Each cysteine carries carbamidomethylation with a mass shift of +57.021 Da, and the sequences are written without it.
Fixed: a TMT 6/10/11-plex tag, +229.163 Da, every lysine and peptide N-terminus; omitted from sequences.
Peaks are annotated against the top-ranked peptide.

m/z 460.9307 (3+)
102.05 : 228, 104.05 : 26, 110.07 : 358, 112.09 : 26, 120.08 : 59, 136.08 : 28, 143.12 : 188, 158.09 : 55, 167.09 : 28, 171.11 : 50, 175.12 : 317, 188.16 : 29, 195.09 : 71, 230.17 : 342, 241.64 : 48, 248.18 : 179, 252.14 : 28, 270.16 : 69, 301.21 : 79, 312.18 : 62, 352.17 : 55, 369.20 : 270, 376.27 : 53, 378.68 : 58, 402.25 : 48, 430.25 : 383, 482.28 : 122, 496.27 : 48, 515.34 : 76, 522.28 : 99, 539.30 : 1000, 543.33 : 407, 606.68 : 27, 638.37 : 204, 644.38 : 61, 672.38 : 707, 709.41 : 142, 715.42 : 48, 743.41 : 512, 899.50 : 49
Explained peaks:
m/z 175.12: y1
m/z 312.18: y2
m/z 369.20: y3
m/z 482.28: y4
m/z 241.64: y4++
m/z 539.30: y5
m/z 270.16: y5++
m/z 638.37: y6
m/z 709.41: y7
m/z 301.21: b1
m/z 430.25: b2
m/z 543.33: b3
m/z 672.38: b4
m/z 743.41: b5
m/z 899.50: b7
m/z 158.09: y1-NH3
m/z 352.17: y3-NH3
m/z 522.28: y5-NH3
m/z 402.25: a2
m/z 515.34: a3
m/z 644.38: a4
m/z 715.42: a5
m/z 143.12: int. AV-CO
m/z 167.09: int. GH-CO
m/z 171.11: int. AV
m/z 195.09: int. GH
m/z 102.05: immonium E
m/z 110.07: immonium H
m/z 112.09: immonium R-NH3
m/z 230.17: cleaved tag
Candidate: AELEAVGLGHR
Match probability: 99%
Next best: none in contention
PTMs: only the fixed ones
Formula: C57[13C]4H102N17[15N]O18
Theoretical neutral mass: 1379.7724 Da
Precursor error: -1.5 ppm
Share of listed intensity explained: 92%
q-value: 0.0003
Observed mass: 1379.770 Da

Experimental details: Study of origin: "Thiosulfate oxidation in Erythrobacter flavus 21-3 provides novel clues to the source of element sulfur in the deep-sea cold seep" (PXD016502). The sample analysed here came from Qipengyuania flava. Conditions of this sample: strain: 21-3; genome: CP032228; material: cells; genotype: wild type; medium: 2216E marine broth in artificial seawater. The protein sample was treated with trypsin for digestion. Acquired on Q Exactive Plus with HCD.